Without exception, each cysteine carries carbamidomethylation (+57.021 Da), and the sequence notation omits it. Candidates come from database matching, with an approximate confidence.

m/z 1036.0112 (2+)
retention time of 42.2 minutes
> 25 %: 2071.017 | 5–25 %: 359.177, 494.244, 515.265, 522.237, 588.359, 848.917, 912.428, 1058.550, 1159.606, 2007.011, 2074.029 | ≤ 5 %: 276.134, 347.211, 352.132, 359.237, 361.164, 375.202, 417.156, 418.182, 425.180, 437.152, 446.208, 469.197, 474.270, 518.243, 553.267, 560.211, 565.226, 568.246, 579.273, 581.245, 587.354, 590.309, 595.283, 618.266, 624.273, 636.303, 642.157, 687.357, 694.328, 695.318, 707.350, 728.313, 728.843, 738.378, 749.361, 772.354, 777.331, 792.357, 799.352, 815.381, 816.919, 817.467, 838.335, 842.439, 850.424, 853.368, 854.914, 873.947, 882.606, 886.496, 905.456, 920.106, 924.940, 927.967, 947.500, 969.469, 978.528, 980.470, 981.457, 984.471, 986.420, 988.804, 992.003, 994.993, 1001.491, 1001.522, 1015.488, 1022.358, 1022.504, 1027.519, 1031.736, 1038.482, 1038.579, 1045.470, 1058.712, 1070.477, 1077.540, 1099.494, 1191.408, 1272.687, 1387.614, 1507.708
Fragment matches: b3 at 276.134 | y3 at 359.237 | b4 at 375.202 | y4 at 474.270 | a5 at 494.244 | b6-CH4SO at 515.265 | b5 at 522.237 | y5 at 587.354 | b7-H2O at 618.266 | y14-NH3 2+ at 738.378 | b8 at 799.352 | y16-CH4SO 2+ at 816.919 | y16 2+ at 848.917 | y8 at 886.496 | b9 at 912.428 | y9 at 1001.522 | p-NH3 2+ at 1027.519 | y10 at 1058.550 | b11 at 1070.477 | y11 at 1159.606 | y12 at 1272.687 | p at 2071.017
Top hit: AFGVM(+15.99)GGYITGDAEVIDAIR (99%)
Molecular formula: C91H143N23O30S | Calculated mass: 2070.0092 Da | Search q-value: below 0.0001 | Source protein: 5-aminolevulinate synthase (CCNA_01417, A0A0H3C6H4) | Location: 249-268 | Neutral mass: 2070.008 Da

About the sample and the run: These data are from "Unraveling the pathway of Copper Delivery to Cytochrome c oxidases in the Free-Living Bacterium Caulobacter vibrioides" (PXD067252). Sample origin: Caulobacter vibrioides NA1000. Sample conditions: strain: NA1000; material: whole cells. The digestion used trypsin. Analysis was carried out on timsTOF Pro.